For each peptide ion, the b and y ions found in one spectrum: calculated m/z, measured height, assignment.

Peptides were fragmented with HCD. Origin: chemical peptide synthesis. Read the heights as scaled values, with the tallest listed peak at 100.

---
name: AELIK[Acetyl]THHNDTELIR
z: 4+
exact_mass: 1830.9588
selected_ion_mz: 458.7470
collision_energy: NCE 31
productMz: [175.119, 201.087, 288.203, 401.287, 469.244, 499.257, 506.939, 530.330, 544.634, 567.786, 618.310, 631.377, 703.363, 746.404, 759.905, 860.447, 997.506]
i: [35, 54, 27, 41, 8, 30, 11, 28, 20, 38, 31, 12, 100, 9, 43, 26, 28]
ion: ["y1", "b2", "y2", "y3", "y11+++", "y8++", "y12+++", "y4", "y13+++", "y9++", "y10++", "y5", "y11++", "y6", "y12++", "y7", "y8"]

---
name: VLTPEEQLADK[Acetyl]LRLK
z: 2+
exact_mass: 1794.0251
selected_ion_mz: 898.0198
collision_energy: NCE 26
productMz: [213.160, 260.197, 314.207, 416.298, 699.488, 741.420, 791.944, 814.515, 848.486, 885.552, 998.636, 1096.552, 1126.694, 1255.737, 1379.742, 1384.779, 1481.832, 1582.880]
i: [13, 2, 8, 4, 12, 100, 54, 6, 5, 12, 5, 3, 6, 6, 2, 2, 22, 2]
ion: ["b2", "y2", "b3", "y3", "y5", "y12++", "y13++", "y6", "y14++", "y7", "y8", "b10", "y9", "y10", "b12", "y11", "y12", "y13"]

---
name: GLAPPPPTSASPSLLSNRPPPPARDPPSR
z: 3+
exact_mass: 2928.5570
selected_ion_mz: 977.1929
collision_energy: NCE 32
productMz: [171.113, 175.119, 242.150, 339.203, 436.255, 456.257, 571.283, 593.820, 1021.051, 1056.569, 1100.085, 1150.609, 1186.633, 1199.135, 1237.661, 1247.662, 1296.188, 1344.714]
i: [11, 3, 10, 7, 4, 100, 2, 1, 7, 1, 2, 2, 3, 9, 13, 22, 22, 4]
ion: ["b2", "y1", "b3", "b4", "b5", "y4", "y5", "y11++", "y19++", "y20++", "y21++", "y22++", "y11", "y23++", "b25++", "y24++", "y25++", "y26++"]

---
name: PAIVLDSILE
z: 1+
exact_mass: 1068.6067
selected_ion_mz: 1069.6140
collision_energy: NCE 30
productMz: [169.097, 261.145, 282.181, 381.250, 494.334, 609.361, 696.393, 809.477]
i: [46, 3, 100, 94, 37, 43, 40, 14]
ion: ["b2", "y2", "b3", "b4", "b5", "b6", "b7", "b8"]

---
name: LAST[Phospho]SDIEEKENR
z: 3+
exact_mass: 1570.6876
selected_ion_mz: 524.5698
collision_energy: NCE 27
productMz: [175.119, 185.128, 272.160, 273.653, 289.162, 338.175, 402.696, 418.204, 459.238, 516.751, 546.299, 560.267, 650.774, 655.233, 675.342, 694.290, 699.295, 729.809, 768.318, 804.385, 917.469, 1032.496, 1119.528]
i: [2, 56, 6, 2, 9, 9, 3, 8, 20, 9, 8, 38, 4, 4, 9, 92, 1, 100, 2, 12, 7, 2, 3]
ion: ["y1", "b2", "b3", "y4++", "y2", "y5++", "y6++", "y3", "y7++", "y8++", "y4", "y9++", "y10++", "b6", "y5", "y11++", "b12++", "y12++", "b7", "y6", "y7", "y8", "y9"]

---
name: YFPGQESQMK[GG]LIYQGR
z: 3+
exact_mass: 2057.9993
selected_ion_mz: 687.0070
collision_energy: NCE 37
productMz: [175.119, 232.140, 311.139, 360.199, 375.219, 523.262, 636.346, 669.353, 749.430, 874.941, 991.568, 1122.609, 1250.667, 1337.699, 1466.742]
i: [23, 19, 10, 26, 3, 100, 83, 4, 76, 6, 30, 24, 12, 19, 10]
ion: ["y1", "y2", "b2", "y3", "y6++", "y4", "y5", "y10++", "y6", "y14++", "y7", "y8", "y9", "y10", "y11"]

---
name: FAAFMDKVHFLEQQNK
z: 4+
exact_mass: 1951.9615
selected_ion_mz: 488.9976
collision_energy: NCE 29
productMz: [147.113, 219.113, 261.156, 290.150, 389.214, 436.558, 437.218, 453.738, 462.577, 506.257, 517.273, 522.267, 524.258, 555.280, 571.801, 578.959, 597.792, 602.638, 635.849, 646.315, 654.334, 693.362, 718.855, 758.882, 759.400, 832.417, 867.935, 906.468, 910.449, 1043.527, 1047.508, 1142.595]
i: [22, 57, 27, 27, 6, 2, 5, 6, 2, 8, 13, 12, 24, 56, 5, 63, 4, 69, 19, 42, 2, 39, 5, 75, 100, 43, 5, 19, 3, 13, 2, 3]
ion: ["y1", "b2", "y2", "b3", "y3", "b11+++", "b4", "y7++", "y11+++", "y12+++", "y4", "y8++", "b9++", "y13+++", "y9++", "y14+++", "b10++", "y15+++", "y10++", "y5", "b11++", "y11++", "b12++", "y12++", "y6", "y13++", "y14++", "y7", "b8", "y8", "b9", "y9"]

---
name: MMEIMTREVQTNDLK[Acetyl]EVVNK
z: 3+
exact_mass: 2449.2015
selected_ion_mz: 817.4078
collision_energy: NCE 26
productMz: [147.113, 261.156, 263.088, 360.224, 392.131, 436.266, 459.293, 505.215, 511.727, 588.335, 601.325, 625.291, 758.441, 790.349, 857.460, 871.525, 907.984, 931.944, 973.504, 986.552, 1022.447, 1030.046, 1094.568, 1100.595, 1121.515, 1160.088, 1201.642, 1249.574, 1329.701]
i: [8, 27, 37, 18, 38, 3, 10, 13, 7, 17, 4, 3, 24, 3, 9, 14, 23, 4, 47, 19, 12, 46, 100, 14, 15, 20, 21, 16, 9]
ion: ["y1", "y2", "b2", "y3", "b3", "y7++", "y4", "b4", "b8++", "y5", "y10++", "b10++", "y6", "b13++", "y14++", "y7", "y15++", "b15++", "y16++", "y8", "b8", "y17++", "y18++", "y9", "b9", "y19++", "y10", "b10", "y11"]

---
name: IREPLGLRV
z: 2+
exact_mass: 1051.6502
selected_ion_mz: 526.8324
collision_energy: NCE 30
productMz: [118.086, 270.192, 274.187, 390.242, 399.235, 444.293, 468.293, 470.290, 557.377, 609.372, 654.430, 666.393, 779.477, 783.472]
i: [10, 29, 8, 6, 48, 8, 74, 13, 6, 20, 100, 28, 26, 74]
ion: ["y1", "b2", "y2", "b7++", "b3", "y4", "b8++", "y8++", "y5", "b5", "y6", "b6", "b7", "y7"]

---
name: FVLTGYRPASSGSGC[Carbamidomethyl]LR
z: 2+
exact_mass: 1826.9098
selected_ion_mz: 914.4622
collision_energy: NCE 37
productMz: [175.119, 247.144, 288.203, 360.228, 461.276, 496.235, 574.285, 649.309, 684.328, 734.852, 736.341, 791.394, 823.373, 837.462, 894.410, 991.463, 1323.669, 1540.721]
i: [39, 56, 3, 5, 4, 4, 3, 4, 8, 4, 9, 4, 10, 17, 8, 100, 3, 7]
ion: ["y1", "b2", "y2", "b3", "b4", "y10++", "y11++", "y6", "y13++", "y14++", "y7", "y15++", "y8", "b7", "y9", "y10", "b13", "b15"]

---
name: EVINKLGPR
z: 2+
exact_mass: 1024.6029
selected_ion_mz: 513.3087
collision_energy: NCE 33
productMz: [175.119, 229.118, 272.172, 285.690, 329.193, 342.202, 342.711, 349.216, 399.253, 442.277, 448.787, 570.372, 684.415, 797.499]
i: [5, 40, 5, 3, 57, 5, 14, 4, 35, 62, 8, 37, 100, 93]
ion: ["y1", "b2", "y2", "y5++", "y3", "b3", "y6++", "b6++", "y7++", "y4", "y8++", "y5", "y6", "y7"]

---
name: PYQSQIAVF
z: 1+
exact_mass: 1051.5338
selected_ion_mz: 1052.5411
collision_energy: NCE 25
productMz: [261.123, 389.182, 476.214, 577.334, 604.273, 664.366, 717.357, 788.394, 792.425, 887.462]
i: [6, 59, 17, 2, 72, 2, 100, 99, 3, 97]
ion: ["b2", "b3", "b4", "y5", "b5", "y6", "b6", "b7", "y7", "b8"]

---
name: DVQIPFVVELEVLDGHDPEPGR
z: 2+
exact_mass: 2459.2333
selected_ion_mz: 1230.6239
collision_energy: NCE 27
productMz: [215.103, 329.193, 343.161, 456.245, 555.289, 799.435, 864.396, 898.503, 979.423, 1003.005, 1027.546, 1059.547, 1092.507, 1123.576, 1140.630, 1173.110, 1191.575, 1269.672, 1320.618, 1433.702, 1562.745, 1661.813, 1905.959]
i: [4, 9, 62, 18, 43, 5, 16, 6, 11, 100, 3, 14, 14, 14, 4, 10, 11, 5, 5, 4, 10, 9, 9]
ion: ["b2", "y3", "b3", "b4", "y5", "b7", "y8", "b8", "y9", "y18++", "b9", "y19++", "y10", "y20++", "b10", "y21++", "y11", "b11", "y12", "y13", "y14", "y15", "b17"]